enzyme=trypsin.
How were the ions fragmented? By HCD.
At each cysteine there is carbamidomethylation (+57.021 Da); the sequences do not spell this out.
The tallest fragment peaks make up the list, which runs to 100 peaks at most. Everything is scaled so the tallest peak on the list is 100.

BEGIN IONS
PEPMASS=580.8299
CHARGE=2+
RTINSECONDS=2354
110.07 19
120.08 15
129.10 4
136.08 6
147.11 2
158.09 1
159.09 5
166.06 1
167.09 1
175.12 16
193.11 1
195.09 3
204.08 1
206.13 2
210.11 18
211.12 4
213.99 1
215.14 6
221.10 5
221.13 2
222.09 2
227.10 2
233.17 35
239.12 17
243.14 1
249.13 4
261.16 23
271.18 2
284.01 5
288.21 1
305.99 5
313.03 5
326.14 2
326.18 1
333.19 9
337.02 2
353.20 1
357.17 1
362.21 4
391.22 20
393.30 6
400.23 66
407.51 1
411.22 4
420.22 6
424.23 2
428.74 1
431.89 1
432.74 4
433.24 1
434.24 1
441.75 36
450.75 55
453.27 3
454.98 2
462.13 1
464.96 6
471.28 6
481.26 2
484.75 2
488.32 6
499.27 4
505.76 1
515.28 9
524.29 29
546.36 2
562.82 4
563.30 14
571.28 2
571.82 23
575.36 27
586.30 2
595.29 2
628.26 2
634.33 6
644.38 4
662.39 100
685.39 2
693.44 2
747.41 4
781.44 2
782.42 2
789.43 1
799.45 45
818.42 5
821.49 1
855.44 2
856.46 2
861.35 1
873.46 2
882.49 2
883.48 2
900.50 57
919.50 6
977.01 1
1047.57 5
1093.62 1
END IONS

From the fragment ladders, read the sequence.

The precursor ion at m/z 580.8299 carries charge 2+, so its neutral mass is 1159.645 Da.

We read the y series from the C-terminus, starting from water plus a proton (19.018):
y1 175.12: +156.10 = R
y2 288.21: +113.09 = L/I
y4 488.32: +200.11 = a gap, perhaps L/I + S, or T + V
y5 575.36: +87.04 = S
y6 662.39: +87.03 = S
y7 799.45: +137.06 = H
y8 900.50: +101.05 = T
y9 1047.57: +147.07 = F
Remaining mass between the last y ion and MH+: 113.08 = L/I

b series, read from the N-terminus, beginning at a proton (1.007):
b2 261.16: +260.15 = a gap, perhaps F + L/I
b3 362.21: +101.05 = T
b4 499.27: +137.06 = H
b5 586.30: +87.03 = S
b(n) 873.46: +287.16 = a gap, perhaps M + R
What remains between the final b ion and the whole peptide (MH+, less water)? 269.18 = a gap, perhaps L/I + R

From these steps alone: LFTHSS(200.11 Da)LR. Any L could be I.

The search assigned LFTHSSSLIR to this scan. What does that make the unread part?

200.11 = SL (calculated 200.116)
The whole peptide comes to 1159.635 Da, against 1159.645 measured.

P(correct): 0.99
Ion assignments: y1 175.12 | y2 288.21 | y4 488.32 | y5 575.36 | y6 662.39 | y7 799.45 | y7(2+) 400.23 | y8 900.50 | y8(2+) 450.75 | y9 1047.57 | y9(2+) 524.29 | b2 261.16 | b3 362.21 | b4 499.27 | b5 586.30 | b8 873.46 | y1-NH3 158.09 | y2-NH3 271.18 | y6-H2O 644.38 | y7-H2O 781.44 | y7-NH3 782.42 | y7-H2O(2+) 391.22 | y8-H2O 882.49 | y8-NH3 883.48 | y8-H2O(2+) 441.75 | y9-H2O(2+) 515.28 | b4-H2O 481.26 | b8-H2O 855.44 | a2 233.17 | a4 471.28 | precursor-H2O(2+) 571.82 | TH-CO internal 211.12 | TH-H2O internal 221.10 | FT-CO internal 221.13 | TH internal 239.12 | FT internal 249.13 | immonium H 110.07 | immonium F 120.08